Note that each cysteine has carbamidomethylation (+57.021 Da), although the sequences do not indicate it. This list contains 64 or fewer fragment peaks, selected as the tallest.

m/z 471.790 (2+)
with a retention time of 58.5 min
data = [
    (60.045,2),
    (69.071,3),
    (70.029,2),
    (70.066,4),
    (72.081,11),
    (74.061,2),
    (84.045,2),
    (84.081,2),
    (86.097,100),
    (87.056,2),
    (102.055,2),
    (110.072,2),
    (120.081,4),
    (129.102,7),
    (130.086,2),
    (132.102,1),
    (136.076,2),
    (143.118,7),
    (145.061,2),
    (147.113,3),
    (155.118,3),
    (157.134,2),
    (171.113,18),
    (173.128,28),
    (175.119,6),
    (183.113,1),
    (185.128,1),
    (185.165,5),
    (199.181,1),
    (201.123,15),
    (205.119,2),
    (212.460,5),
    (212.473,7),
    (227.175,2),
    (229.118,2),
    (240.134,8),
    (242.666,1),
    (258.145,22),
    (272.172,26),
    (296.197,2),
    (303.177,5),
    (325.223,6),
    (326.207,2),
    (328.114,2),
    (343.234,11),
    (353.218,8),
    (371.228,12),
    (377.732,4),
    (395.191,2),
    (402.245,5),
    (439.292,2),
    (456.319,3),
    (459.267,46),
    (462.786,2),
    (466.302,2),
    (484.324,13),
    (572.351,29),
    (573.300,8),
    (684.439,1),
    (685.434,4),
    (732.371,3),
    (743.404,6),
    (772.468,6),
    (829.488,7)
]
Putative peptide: IGSLLGVQR
Confidence: 0.99
Not ruled out: none
Modifications: none
Chemical formula: C41H75N13O12
Calculated mass: 941.5658 Da
Explained intensity: 72%
Backbone bonds with an ion: 8 of 8
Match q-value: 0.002
Observed mass: 941.565 Da
Fragment assignments: y1 175.12 | y2 303.18 | y3 402.25 | y4 459.27 | y5 572.35 | y6 685.43 | y7 772.47 | y8 829.49 | b2 171.11 | b3 258.15 | b4 371.23 | y7-H2O^2+ 377.73 | b3-H2O 240.13 | b4-H2O 353.22 | b5-H2O 466.30 | a2 143.12 | a4 343.23 | parent-H2O^2+ 462.79 | int(GS) 145.06 | int(SL-CO) 173.13 | int(SL-H2O) 183.11 | int(LL-CO) 199.18 | int(SL) 201.12 | int(LL) 227.18 | immonium S 60.05 | immonium V 72.08 | immonium Q-NH3 84.05 | immonium L/I 86.10

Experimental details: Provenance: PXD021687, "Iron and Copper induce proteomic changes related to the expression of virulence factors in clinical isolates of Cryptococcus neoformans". The sample under study is from Cryptococcus neoformans VNI. Sample details: strain: clinical isolate 2807 (VNI); material: cytoplasmic protein extract of yeast cells; medium: minimal medium. The digest was prepared with trypsin. The data come from Q Exactive HF.